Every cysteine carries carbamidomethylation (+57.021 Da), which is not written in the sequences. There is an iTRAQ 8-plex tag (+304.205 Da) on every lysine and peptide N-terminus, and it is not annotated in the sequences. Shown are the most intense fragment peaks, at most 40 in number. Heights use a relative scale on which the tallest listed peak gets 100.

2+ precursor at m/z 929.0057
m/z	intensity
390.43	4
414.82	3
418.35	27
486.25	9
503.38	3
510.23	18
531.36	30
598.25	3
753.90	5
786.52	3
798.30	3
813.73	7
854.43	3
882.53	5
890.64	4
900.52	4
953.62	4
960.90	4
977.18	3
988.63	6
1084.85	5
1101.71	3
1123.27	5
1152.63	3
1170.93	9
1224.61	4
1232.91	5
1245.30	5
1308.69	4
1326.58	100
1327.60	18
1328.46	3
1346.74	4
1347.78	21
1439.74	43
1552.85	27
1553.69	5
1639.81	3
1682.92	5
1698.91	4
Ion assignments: y_4 = 510.23; y_11 = 1326.58; y_12 +L = 1439.74; b_1 +L = 418.35; b_2 +L = 531.36; b_8 = 1232.91; b_9 +D = 1347.78; b_12 +GYD = 1682.92; y_11-H2O = 1308.69; b_7-H2O = 1101.71; a_1 = 390.43; a_2 = 503.38; y_11 13C = 1327.60
First choice: LLPQLSYLDGYDR
Chance of being right: 99%
Modified residues: only the fixed ones; Chemical formula: C78[13C]7H133N20[15N]O25; Calculated monoisotopic mass: 1855.9987 Da; Explained intensity: 66%; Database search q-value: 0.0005; From protein: Acidic leucine-rich nuclear phosphoprotein 32 family member B (Anp32b, Q9EST6); Order taken from the database: P3-L8, G10-D12

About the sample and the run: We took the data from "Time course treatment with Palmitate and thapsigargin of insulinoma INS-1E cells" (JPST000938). The sample was obtained from Rattus rattus. Recorded for this sample: material: INS-1E insulinoma cells; strain: INS-1E. The proteins had been digested by trypsin. MS2 spectra: CID, acquired on LTQ Orbitrap Velos. Fragments were measured at unit resolution, so match them within 0.5 m/z.